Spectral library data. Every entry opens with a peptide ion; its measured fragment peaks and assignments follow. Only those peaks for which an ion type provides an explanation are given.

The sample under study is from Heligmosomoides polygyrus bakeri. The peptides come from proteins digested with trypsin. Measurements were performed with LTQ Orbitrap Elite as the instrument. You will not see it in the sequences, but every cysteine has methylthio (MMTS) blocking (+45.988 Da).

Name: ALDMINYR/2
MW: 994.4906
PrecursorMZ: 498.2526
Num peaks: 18
104.052 1 immonium M
136.075 3 immonium Y
157.133 57 a2+
175.119 5 y1+
201.123 2 int(LD-CO)
229.116 5 int(LD)
300.155 19 b3+
321.156 2 y2-NH3+
338.182 4 y2+
360.160 2 int(LDM)
431.195 2 b4+
435.198 3 y3-NH3+
452.225 16 y3+
565.310 23 y4+
696.350 29 y5+
793.363 4 y6-H2O+
811.376 100 y6+
924.462 4 y7+
How sure: 0.99

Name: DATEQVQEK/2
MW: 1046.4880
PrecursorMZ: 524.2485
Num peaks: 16
159.076 100 a2+
187.071 66 b2+
203.102 21 int(TE-CO)
231.098 28 int(TE)
270.108 21 b3-H2O+
276.155 22 y2+
288.119 22 b3+
404.214 33 y3+
422.213 24 y7-H2O++
431.219 27 y7++
457.733 18 y8-H2O++
614.317 24 y5-NH3+
631.341 82 y5+
742.372 16 y6-H2O+
760.384 84 y6+
861.431 99 y7+
How sure: 0.90